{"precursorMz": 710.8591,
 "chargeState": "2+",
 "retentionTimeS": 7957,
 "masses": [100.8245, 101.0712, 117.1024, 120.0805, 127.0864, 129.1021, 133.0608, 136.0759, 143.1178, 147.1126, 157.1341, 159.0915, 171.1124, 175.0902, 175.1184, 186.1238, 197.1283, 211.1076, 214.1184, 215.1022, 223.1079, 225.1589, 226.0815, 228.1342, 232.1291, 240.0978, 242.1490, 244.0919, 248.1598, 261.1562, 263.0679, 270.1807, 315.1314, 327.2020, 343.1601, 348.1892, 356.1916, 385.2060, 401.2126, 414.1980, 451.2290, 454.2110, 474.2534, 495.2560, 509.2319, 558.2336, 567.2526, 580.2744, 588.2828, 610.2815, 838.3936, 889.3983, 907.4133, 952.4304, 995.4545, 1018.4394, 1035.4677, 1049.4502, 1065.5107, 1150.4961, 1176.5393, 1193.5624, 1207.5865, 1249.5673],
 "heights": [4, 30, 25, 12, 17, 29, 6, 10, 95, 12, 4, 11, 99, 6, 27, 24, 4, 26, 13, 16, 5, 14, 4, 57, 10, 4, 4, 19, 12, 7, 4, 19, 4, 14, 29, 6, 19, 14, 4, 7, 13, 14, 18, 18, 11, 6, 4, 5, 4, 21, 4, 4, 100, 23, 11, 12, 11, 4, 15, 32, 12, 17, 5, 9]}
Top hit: VQQLNEVDFSNK
Estimated probability: 99%
Other contenders: none
Modifications: none; Calculated mass: 1419.6994 Da; Precursor error: +3.0 ppm; Intensity explained: 31%; Cleavages seen: 9 of 11; Protein match: Ran-GTPase activating protein 1 C-terminal domain-containing protein (TRIADDRAFT_56415, B3RY26); Position in protein: 16-27; Observed mass: 1419.704 Da; Residues whose order the peaks leave open: V1-Q2, E6-V7
Annotated peaks: 228.1342 b_2; 101.0712 Imm-Q; 343.1601 internal NEV; 129.1021 y_1-H2O; 211.1076 b_2-NH3; 952.4304 y_8; 610.2815 y_5; 356.1916 b_3; 495.2560 y_4; 1193.5624 y_10; 1065.5107 y_9; 1176.5393 y_10-NH3; 147.1126 y_1; 120.0805 Imm-F; 261.1562 y_2; 348.1892 y_3; 838.3936 y_7; 588.2828 y_10-H2O(2+)

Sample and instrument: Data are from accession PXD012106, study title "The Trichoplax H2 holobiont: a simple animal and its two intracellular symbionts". Sample from Trichoplax sp. H2. Experimental condition: material: whole animals. Digest: trypsin. Note that the data were acquired on Q Exactive with HCD fragmentation.